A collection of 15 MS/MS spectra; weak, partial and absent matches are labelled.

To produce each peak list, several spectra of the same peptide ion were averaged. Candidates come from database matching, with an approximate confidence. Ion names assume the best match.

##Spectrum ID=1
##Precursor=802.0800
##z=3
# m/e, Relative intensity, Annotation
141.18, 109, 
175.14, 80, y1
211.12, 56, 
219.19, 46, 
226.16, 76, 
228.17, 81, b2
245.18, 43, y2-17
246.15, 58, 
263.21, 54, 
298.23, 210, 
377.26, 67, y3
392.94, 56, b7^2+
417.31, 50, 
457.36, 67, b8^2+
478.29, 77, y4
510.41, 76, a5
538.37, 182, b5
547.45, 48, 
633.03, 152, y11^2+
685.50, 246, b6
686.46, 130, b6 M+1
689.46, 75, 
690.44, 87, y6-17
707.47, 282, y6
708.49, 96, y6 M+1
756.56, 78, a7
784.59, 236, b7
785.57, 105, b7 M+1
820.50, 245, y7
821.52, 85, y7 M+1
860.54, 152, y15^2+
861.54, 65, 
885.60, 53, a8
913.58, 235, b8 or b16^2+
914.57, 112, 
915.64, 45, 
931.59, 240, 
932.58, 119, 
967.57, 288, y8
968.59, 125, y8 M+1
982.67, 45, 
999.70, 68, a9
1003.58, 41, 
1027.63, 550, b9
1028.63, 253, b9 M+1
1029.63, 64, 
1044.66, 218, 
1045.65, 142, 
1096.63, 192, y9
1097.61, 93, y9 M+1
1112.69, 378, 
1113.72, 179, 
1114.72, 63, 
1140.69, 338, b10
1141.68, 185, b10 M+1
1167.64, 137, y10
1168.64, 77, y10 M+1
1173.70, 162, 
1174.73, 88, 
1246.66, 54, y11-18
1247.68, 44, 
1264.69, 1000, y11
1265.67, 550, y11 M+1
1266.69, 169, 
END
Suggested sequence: ARNPVFVENLPAEFIQTTDSR, secure
Monoisotopic mass: 2403.2183 Da | Share of listed intensity explained: 70% | Residues whose order the peaks leave open: A1-R2, N3-V5, Q16-T17, D19-S20

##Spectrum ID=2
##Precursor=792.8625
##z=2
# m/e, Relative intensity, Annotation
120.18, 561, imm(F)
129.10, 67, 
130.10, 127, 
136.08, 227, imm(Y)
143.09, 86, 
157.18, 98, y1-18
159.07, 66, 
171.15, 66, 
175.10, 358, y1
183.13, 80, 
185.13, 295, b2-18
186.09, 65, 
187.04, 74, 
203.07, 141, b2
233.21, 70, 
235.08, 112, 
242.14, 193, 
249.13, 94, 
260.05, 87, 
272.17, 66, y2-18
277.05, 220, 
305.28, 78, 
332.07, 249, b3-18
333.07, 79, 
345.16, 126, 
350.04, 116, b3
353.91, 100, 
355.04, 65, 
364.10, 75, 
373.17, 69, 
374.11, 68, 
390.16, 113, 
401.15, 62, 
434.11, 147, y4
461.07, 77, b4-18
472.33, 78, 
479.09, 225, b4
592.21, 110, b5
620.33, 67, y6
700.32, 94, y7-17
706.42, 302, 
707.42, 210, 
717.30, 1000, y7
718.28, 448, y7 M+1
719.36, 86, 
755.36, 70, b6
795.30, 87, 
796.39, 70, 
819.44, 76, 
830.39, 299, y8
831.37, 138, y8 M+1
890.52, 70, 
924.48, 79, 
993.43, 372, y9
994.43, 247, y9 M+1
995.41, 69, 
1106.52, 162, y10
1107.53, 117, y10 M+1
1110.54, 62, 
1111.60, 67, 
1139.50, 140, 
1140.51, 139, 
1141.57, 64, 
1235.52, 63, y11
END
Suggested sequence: DSFELYIPGEGSDR, secure
Monoisotopic mass: 1583.7104 Da | Share of listed intensity explained: 60% | Residues whose order the peaks leave open: D1-S2, G9-E10, G11-D13

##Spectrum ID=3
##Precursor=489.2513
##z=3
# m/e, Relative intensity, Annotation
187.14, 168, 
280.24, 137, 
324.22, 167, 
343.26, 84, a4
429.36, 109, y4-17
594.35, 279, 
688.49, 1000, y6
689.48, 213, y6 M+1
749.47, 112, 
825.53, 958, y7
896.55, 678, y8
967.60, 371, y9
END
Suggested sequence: ALADQAAHIEAEAR, probable
Monoisotopic mass: 1464.7321 Da | Share of listed intensity explained: 80% | Residues whose order the peaks leave open: A1-Q5, I9-R14

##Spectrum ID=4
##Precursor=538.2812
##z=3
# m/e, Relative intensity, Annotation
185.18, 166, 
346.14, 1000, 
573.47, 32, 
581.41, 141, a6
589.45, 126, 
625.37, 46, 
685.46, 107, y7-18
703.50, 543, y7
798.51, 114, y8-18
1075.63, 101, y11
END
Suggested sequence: AVETHASTLDSALAAR, uncertain

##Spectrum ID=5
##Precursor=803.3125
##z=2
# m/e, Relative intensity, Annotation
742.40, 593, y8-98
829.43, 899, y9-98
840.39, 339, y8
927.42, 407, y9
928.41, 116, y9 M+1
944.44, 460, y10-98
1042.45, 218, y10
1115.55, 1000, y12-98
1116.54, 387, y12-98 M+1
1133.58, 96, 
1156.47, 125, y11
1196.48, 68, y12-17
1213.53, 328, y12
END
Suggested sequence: AASYGNDSSGAEGS(+79.97)PR, favoured; or AASYGNDSS(+79.97)GAEGSPR, outside chance

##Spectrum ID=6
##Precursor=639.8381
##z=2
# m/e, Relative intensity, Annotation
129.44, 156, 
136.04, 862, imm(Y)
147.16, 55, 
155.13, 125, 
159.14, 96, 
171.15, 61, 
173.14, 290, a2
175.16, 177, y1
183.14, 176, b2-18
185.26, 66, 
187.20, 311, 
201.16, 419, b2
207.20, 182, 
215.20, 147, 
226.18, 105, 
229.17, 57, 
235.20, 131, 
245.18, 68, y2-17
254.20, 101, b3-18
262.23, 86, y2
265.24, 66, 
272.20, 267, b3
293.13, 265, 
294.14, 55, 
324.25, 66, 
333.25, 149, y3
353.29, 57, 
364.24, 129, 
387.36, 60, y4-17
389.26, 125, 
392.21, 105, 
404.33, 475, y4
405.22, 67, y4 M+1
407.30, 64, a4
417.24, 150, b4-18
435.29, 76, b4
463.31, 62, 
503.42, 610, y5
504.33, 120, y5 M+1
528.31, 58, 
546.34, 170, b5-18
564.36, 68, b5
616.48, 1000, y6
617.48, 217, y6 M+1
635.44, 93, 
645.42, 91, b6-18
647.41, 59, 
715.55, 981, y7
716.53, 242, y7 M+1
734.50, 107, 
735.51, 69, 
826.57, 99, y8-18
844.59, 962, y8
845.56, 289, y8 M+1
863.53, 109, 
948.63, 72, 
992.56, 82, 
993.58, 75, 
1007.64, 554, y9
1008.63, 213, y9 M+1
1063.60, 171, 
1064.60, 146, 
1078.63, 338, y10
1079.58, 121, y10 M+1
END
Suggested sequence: EAAYEVLVAASR, secure
Monoisotopic mass: 1277.6616 Da | Share of listed intensity explained: 73% | Residues whose order the peaks leave open: E1-A2

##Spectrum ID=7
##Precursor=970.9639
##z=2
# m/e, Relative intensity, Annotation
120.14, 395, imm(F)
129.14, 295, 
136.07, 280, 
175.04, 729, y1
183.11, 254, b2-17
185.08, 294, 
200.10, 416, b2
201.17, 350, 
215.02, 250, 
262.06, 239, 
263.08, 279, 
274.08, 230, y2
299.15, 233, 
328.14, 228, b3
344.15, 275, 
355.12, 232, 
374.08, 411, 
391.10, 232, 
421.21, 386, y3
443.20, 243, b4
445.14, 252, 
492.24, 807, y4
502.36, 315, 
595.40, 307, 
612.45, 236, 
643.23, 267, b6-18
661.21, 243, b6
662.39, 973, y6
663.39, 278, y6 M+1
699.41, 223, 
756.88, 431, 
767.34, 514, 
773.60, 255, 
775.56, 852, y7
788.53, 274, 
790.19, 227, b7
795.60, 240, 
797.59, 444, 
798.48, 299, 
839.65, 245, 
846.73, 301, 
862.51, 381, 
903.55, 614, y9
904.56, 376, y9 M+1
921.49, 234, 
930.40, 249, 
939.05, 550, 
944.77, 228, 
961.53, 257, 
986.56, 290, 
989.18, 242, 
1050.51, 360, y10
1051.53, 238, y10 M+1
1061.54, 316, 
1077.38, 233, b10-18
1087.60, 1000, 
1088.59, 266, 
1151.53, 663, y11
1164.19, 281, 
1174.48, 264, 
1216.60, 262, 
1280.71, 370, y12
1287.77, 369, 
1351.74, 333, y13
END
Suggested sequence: AQQDM(+15.99)AETM(+15.99)GALGLAFVR, secure
Monoisotopic mass: 1939.9132 Da | Share of listed intensity explained: 43% | Residues whose order the peaks leave open: A1-Q2, G10-A11, G13-L14

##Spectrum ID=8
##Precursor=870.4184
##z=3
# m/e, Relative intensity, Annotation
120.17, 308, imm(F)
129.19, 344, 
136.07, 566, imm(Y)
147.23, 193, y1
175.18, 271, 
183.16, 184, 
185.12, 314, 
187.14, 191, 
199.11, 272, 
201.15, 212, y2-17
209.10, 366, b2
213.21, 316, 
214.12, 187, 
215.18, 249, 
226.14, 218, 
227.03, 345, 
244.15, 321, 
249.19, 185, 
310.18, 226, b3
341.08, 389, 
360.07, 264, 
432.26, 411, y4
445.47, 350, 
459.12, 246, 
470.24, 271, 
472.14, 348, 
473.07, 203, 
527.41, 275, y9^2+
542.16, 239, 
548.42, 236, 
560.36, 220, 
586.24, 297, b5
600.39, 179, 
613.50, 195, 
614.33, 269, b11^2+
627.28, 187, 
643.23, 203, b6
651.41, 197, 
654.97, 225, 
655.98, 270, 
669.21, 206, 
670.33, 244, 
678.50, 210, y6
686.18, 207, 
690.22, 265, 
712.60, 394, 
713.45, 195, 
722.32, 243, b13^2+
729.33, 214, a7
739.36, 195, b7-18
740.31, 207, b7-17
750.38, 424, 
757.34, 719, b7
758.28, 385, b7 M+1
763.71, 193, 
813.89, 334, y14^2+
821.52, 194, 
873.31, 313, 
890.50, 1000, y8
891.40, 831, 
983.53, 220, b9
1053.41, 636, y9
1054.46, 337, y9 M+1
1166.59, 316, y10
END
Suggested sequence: AHTYLGNPEN(+0.98)ESEIYPDFVTIAK, probable; or AHTYLGN(+0.98)PENESEIYPDFVTIAK, outside chance
Monoisotopic mass: 2608.2333 Da | Share of listed intensity explained: 43% | Protein match: Acetolactate synthase 1, chloroplastic (ALS1, Q41768) | Protein's organism: Zea mays | Residues whose order the peaks leave open: A1-H2, Y4-L5, P8-E9, N10-E11, S12-E13, P16-D17, F18-V19, T20-A22

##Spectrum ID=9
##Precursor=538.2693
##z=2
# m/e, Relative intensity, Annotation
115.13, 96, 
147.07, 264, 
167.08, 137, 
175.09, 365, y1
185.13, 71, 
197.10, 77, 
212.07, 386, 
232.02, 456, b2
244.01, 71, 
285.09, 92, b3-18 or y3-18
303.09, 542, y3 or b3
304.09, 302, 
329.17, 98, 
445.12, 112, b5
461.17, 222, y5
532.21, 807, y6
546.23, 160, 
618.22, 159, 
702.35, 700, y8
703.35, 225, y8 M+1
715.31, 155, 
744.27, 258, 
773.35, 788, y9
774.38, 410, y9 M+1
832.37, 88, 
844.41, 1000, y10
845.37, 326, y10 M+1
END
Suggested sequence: AC(+57.02)AAAVAASGAR, secure
Monoisotopic mass: 1074.5240 Da | Share of listed intensity explained: 72% | Residues whose order the peaks leave open: A1-C2, A8-A11

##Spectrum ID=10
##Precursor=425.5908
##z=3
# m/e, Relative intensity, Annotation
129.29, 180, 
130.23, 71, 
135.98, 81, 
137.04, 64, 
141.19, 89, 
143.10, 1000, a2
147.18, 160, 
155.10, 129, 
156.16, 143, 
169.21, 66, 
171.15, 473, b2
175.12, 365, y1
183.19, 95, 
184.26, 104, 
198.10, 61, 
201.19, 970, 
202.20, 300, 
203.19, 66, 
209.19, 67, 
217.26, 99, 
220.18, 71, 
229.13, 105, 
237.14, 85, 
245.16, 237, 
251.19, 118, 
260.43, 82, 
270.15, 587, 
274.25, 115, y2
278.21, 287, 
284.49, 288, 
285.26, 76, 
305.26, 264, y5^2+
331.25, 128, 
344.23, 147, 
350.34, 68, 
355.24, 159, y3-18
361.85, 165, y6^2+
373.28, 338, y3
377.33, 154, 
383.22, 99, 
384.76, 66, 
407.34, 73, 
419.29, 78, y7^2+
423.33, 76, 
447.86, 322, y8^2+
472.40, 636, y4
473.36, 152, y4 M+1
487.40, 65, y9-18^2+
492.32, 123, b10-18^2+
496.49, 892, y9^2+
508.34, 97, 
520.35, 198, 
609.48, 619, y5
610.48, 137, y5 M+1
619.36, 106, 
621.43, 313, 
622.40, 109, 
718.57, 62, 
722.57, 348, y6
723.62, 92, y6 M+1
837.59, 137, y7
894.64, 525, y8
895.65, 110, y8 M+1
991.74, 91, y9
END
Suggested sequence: AVLPGDLHVVVR, secure
Monoisotopic mass: 1273.7507 Da | Share of listed intensity explained: 53% | Residues whose order the peaks leave open: A1-V2

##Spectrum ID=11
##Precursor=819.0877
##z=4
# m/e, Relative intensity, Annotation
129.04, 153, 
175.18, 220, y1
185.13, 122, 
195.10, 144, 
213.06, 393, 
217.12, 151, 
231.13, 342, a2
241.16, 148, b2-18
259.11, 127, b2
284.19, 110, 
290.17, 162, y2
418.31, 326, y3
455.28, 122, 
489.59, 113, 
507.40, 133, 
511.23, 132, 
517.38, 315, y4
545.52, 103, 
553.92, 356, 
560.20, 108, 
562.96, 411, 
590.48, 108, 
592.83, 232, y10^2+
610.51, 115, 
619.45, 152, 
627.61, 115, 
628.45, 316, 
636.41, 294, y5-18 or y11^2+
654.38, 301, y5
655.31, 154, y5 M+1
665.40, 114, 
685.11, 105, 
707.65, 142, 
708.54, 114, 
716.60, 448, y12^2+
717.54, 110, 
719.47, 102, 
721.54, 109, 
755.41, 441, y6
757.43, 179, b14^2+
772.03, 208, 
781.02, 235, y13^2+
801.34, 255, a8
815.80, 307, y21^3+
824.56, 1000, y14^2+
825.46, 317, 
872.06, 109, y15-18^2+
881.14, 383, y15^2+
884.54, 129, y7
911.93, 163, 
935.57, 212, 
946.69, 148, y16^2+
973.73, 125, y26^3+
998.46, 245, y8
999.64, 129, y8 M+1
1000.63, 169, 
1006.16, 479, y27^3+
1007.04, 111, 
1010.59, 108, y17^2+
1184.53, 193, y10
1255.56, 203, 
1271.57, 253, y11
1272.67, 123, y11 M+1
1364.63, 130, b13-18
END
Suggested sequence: EEPDAGTEHNSSQMISEC(+57.02)SGENETHVQDR, secure
Monoisotopic mass: 3272.3218 Da | Share of listed intensity explained: 59% | Residues whose order the peaks leave open: D4-E8, H9-S12, G20-E21

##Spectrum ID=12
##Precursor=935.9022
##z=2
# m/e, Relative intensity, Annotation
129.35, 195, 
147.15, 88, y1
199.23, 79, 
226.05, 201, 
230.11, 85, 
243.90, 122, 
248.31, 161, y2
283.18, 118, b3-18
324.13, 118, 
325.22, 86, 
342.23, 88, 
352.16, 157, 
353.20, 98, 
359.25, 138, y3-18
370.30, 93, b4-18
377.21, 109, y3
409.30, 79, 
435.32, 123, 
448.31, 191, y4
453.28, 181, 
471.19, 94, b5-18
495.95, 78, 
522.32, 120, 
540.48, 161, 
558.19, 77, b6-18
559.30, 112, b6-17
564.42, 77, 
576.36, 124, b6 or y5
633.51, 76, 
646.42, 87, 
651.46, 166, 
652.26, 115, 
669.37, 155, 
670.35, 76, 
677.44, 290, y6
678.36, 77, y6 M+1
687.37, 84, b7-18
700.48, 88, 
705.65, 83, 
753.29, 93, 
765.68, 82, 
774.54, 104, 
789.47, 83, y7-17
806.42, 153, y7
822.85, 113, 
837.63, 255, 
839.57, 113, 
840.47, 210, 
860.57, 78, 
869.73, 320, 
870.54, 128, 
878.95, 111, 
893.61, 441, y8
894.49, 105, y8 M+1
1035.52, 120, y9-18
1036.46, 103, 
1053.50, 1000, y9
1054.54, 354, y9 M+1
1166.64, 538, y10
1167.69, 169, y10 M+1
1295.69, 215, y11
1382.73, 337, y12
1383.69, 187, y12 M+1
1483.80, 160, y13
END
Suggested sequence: ENGSTSEIC(+57.02)SETQAETK, secure
Monoisotopic mass: 1869.7898 Da | Share of listed intensity explained: 55% | Residues whose order the peaks leave open: E1-S4, T12-Q13

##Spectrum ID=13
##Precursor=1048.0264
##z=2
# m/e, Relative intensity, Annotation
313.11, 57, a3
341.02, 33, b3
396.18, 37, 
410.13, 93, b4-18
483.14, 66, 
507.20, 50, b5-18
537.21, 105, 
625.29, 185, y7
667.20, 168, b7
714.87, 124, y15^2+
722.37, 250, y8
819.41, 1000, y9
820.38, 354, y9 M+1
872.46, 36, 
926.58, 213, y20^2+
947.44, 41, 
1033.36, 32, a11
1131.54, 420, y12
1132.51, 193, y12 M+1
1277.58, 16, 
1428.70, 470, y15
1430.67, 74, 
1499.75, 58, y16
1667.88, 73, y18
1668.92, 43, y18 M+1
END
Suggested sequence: ENPSPAAPAEPSQPPPPAAAAK, probable
Monoisotopic mass: 2094.0382 Da | Share of listed intensity explained: 91% | Residues whose order the peaks leave open: E1-N2, P5-A6, P8-E10, P11-Q13, P16-K22

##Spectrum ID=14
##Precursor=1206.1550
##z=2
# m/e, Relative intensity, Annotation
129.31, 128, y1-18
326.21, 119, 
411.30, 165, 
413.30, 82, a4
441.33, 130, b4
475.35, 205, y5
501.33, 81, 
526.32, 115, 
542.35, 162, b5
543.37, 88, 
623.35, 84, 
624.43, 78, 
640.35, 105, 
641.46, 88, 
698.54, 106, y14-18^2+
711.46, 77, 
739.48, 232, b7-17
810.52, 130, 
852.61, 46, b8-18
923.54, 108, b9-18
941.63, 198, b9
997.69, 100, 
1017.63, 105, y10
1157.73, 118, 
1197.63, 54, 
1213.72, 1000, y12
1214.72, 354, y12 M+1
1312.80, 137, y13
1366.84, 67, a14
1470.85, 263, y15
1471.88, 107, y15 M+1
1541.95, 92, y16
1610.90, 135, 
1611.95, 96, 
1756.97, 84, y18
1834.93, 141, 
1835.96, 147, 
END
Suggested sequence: DVLITLTNAGTVPVEEANVALSGK, probable
Monoisotopic mass: 2410.2955 Da | Share of listed intensity explained: 65% | Residues whose order the peaks leave open: D1-I4, T7-N8, G10-T11, P13-V14, E15-V19, A20-K24

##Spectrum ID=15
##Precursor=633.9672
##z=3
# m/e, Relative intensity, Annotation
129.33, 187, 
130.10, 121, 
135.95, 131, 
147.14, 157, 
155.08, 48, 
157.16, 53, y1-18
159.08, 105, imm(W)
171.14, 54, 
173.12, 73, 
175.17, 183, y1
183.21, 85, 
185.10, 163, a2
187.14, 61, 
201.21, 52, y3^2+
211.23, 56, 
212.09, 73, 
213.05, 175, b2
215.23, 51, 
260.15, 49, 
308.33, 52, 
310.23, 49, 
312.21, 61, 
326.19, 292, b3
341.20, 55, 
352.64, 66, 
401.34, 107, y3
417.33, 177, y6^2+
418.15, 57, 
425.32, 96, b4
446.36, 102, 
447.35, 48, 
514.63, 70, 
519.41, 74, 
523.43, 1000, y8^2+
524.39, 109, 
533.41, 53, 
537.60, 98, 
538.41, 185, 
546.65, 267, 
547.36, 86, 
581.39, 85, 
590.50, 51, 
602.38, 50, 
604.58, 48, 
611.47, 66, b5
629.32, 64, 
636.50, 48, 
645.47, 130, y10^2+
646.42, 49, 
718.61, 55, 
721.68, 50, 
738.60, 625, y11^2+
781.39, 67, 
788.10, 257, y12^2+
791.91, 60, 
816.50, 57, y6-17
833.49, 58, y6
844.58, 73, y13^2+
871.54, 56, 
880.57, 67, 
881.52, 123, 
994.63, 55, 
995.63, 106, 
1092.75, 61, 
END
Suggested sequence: DPLVWEDPDEFRPER, secure
Monoisotopic mass: 1898.8799 Da | Share of listed intensity explained: 50% | Residues whose order the peaks leave open: D1-P2, E6-D7, P8-D9, E10-R12, P13-E14

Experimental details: The sample was taken from Zea mays. Precursor fragmentation: HCD. Fragment m/z values are accurate only to about 0.5.